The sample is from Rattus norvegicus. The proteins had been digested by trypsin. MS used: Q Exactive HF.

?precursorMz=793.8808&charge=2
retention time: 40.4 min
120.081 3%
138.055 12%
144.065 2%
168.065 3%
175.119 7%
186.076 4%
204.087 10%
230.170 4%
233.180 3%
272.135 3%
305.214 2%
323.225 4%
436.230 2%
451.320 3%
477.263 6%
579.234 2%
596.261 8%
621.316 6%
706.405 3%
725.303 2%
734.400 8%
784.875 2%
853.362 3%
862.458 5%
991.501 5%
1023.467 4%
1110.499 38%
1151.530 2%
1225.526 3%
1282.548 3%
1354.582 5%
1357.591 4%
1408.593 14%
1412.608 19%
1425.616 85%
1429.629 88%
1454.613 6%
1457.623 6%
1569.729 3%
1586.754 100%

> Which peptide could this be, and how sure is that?
#1 [+304.2071]-GDSGIQEC[+57.0215]FNR - near certain, 99%

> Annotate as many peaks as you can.
175.119: y1 | 436.230: y3 | 596.261: y4 | 725.303: y5 | 853.362: y6 | 1023.467: y8 | 1110.499: y9 | 1225.526: y10 | 477.263: b2 | 621.316: b4 | 734.400: b5 | 862.458: b6 | 991.501: b7 | 1151.530: b8 | 272.135: y2-NH3 | 579.234: y4-NH3 | 706.405: a5 | 784.875: prec-H2O^2 | 1586.754: prec | 120.081: immonium F | 305.214: whole tag

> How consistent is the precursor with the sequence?
m/z (calc) = 793.8812; error = -0.6 ppm.

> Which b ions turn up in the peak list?
b2, b4, b5, b6, b7 and b8.